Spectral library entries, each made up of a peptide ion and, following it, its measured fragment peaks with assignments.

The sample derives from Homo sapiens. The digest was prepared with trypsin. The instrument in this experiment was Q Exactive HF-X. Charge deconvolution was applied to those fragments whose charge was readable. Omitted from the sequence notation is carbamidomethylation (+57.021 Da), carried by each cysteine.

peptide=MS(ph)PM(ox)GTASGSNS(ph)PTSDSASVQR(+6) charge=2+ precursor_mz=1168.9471
309.20;23 [y2] 342.11;6 408.27;10 [y3] 445.16;11 [b4-H3PO4] 495.30;25 [y4]
502.18;6 [b5-H3PO4] 553.21;7 566.34;13 [y5] 585.22;10 603.23;12 [b6-H3PO4]
610.26;6 653.37;45 [y6] 656.25;13 674.26;13 [b7-H3PO4] 748.36;8
761.29;11 [b8-H3PO4] 768.40;19 [y7] 855.43;26 [y8] 888.35;6 953.42;7
970.93;14 [y20-H3PO4^2] 1019.41;7 1035.52;7 [y10-H2O] 1038.97;12 1053.53;100 [y10]
1061.96;11 1062.45;11 1087.97;9 1088.42;11 1119.96;15 [p-H3PO4^2]
1120.98;5 1122.55;25 [y11-H3PO4] 1220.52;7 [y11] 1236.59;17 [y12-H3PO4] 1323.62;9 [y13-H3PO4]
1334.58;6 [y12] 1380.65;22 [y14-H3PO4] 1421.60;14 [y13] 1467.68;29 [y15-H3PO4] 1478.63;31 [y14]
1495.68;7 1538.72;17 [y16-H3PO4] 1547.64;9 [y15-H2O] 1565.65;38 [y15] 1618.67;10 [y16-H2O]
1636.69;15 [y16] 1639.75;6 1696.78;14 [y18-H3PO4] 1776.75;7 [y18-H2O] 1794.78;9 [y18]
1795.73;8 1858.86;7 1876.88;7 1922.85;29 1941.87;22
1956.84;18 1974.87;12 2001.82;19 2020.84;42 [y20-H2O] 2032.85;10
2038.85;41 [y20] 2058.91;6 2140.91;46 2220.89;24
Chance of being right: 85%
Other candidates: M(ox)S(ph)PMGTASGSNS(ph)PTSDSASVQR(+6) 10%

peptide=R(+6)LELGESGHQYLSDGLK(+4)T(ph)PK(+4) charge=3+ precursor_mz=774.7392
207.11;9 230.18;10 [y2-H2O] 235.11;5 245.08;4 248.19;31 [y2]
309.15;4 313.22;5 331.23;19 [y3-H3PO4] 374.12;8 493.26;21 [b9^2]
508.00;5 543.30;6 608.22;7 625.81;7 676.37;14
681.37;5 685.33;5 692.31;4 695.37;14 [b12^2] 704.40;10 [b6]
725.39;28 731.44;19 [y6] 735.37;4 736.09;6 736.40;7
742.75;10 787.38;6 [b14-H2O^2] 791.43;4 [b7] 796.40;15 [b14^2] 824.90;14 [b15^2]
829.41;11 848.46;21 [b8] 849.44;5 867.45;7 881.45;13 [b16^2]
881.94;9 887.88;7 931.45;5 933.49;12 [y8] 937.42;5
939.00;8 [b17-NH3^2] 948.54;5 957.52;16 [a9] 967.03;7 985.52;27 [b9]
1002.54;28 1012.98;7 1046.57;6 [y9] 1053.50;7 1111.65;6 [y10-H3PO4]
1113.58;75 [b10] 1151.63;14 1209.64;15 [y10] 1217.63;7 1248.63;22
1276.64;50 [b11] 1431.72;15 1450.73;50 1894.01;29 [b17] 1959.02;31
1977.05;30 [b18-H3PO4] 2224.24;50 2304.19;31 2321.18;100
Chance of being right: 99%